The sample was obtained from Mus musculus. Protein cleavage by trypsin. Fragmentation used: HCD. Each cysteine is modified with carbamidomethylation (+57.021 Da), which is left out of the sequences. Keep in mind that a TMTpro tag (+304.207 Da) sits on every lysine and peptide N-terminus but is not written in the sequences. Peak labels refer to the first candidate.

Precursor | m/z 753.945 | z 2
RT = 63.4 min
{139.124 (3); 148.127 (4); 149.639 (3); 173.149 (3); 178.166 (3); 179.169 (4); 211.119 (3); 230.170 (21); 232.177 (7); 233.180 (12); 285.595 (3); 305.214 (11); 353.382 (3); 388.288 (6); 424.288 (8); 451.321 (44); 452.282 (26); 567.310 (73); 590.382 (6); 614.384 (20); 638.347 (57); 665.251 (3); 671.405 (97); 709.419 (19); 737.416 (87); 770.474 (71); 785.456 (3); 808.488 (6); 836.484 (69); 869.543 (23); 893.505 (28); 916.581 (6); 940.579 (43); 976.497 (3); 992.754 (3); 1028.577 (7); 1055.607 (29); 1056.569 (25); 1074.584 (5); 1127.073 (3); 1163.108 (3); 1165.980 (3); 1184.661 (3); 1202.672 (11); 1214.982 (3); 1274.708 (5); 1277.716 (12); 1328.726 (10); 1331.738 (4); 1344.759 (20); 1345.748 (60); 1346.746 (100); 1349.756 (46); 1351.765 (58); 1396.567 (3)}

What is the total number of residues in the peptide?
Number of residues: 8.

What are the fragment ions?
451.32 (y1), 614.38 (y2), 671.41 (y3), 770.47 (y4), 869.54 (y5), 940.58 (y6), 1055.61 (y7), 452.28 (b1), 567.31 (b2), 638.35 (b3), 737.42 (b4), 836.48 (b5), 893.51 (b6), 1056.57 (b7), 424.29 (a1), 709.42 (a4), 808.49 (a5), 1028.58 (a7), 305.21 (intact tag)

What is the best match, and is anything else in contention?
FDAVVGYK (0.99)

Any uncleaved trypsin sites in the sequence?
None present.

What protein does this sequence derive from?
Estradiol 17-beta-dehydrogenase 11 (Hsd17b11, Q9EQ06), residues 289 to 296.

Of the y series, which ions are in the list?
y1, y2, y3, y4, y5, y6 and y7.

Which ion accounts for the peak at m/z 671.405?
Ion: y3. m/z: 671.405. Corresponds to the last 3 residues (GYK), charge 1+.